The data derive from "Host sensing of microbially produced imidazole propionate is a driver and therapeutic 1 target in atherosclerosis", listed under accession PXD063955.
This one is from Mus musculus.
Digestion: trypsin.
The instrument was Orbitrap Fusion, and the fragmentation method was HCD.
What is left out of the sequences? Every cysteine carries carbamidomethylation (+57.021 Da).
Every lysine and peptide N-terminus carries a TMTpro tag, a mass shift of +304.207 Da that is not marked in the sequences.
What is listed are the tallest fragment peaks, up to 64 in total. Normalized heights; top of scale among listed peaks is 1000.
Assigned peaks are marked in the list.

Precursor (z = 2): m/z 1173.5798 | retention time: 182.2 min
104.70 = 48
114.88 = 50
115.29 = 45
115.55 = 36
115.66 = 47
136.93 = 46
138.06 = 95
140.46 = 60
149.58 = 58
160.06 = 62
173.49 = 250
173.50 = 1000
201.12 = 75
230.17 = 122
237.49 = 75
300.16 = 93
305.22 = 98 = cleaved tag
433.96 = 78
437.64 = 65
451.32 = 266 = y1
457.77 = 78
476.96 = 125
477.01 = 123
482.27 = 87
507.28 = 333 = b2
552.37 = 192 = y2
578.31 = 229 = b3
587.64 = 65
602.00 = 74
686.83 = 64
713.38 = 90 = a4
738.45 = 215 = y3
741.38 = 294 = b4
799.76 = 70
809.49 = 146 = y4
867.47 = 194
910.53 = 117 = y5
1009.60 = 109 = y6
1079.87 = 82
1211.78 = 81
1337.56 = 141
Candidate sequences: {"SDAYYCTGDVTAWTK": 0.99}
Modifications: only the fixed ones
Formula: C92[13C]14H158N20[15N]4O33S
Calculated mass: 2345.1495 Da
Mass error: -1.9 ppm
Matched intensity: 37%
Bond coverage: 9 of 14
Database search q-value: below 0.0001
Species: Mus musculus
Measured neutral mass: 2345.145 Da